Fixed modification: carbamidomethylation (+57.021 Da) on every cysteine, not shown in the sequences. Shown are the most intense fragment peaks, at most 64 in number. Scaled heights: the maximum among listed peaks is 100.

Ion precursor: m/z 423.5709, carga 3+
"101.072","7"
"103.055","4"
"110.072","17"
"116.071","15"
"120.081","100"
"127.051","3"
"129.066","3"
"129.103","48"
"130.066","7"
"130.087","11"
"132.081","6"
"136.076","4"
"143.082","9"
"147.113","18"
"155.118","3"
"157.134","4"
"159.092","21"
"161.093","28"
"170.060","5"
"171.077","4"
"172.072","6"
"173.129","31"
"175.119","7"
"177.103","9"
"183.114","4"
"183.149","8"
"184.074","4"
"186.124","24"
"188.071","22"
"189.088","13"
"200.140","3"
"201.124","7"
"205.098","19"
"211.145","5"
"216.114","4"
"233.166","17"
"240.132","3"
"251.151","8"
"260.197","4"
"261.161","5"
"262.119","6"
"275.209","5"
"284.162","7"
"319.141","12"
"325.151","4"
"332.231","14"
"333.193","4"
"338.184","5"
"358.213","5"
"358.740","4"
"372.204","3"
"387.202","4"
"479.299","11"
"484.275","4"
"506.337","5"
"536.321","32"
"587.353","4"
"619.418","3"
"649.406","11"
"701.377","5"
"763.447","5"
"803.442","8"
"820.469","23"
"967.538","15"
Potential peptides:
1. TSIFGNLGFGKK | high, 99%
PTMs: none
Monoisotopic mass: 1267.6925 Da
Precursor mass error: -1.3 ppm
Cleavages seen: 10 of 11
From protein: PH domain-containing protein (NCU00935, Q7SFB2)
Location: 293-304
Organism: Neurospora crassa
Measured neutral mass: 1267.691 Da
Residues the ladder does not order: T1-S2
Identified fragments:
immonium F: 120.081
y1-H2O: 129.103
y1-NH3: 130.087
y1: 147.113
a2: 161.093
b2-H2O: 171.077
int. GN: 172.072
int. SI-CO: 173.129
int. FG-CO: 177.103
int. SI-H2O: 183.114
int. GK: 186.124
b2: 189.088
int. SI: 201.124
int. FG: 205.098
int. IF-CO: 233.166
int. IF: 261.161
int. GFG: 262.119
y2: 275.209
b3-H2O: 284.162
int. FGN: 319.141
y3: 332.231
int. FGK: 333.193
y4: 479.299
y9^2+: 484.275
y5: 536.321
y6: 649.406
y7: 763.447
y8-NH3: 803.442
y8: 820.469
y9: 967.538

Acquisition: Material from Neurospora crassa was analysed. The sample: strain: FGSC 2489; genotype: wild type; medium: Vogel's salts, pre-grown on 2% sucrose; treatment: cellobiose; dose: 0.5%; time: 2 minute. Digest: trypsin. Mass spectrometer used: Q Exactive.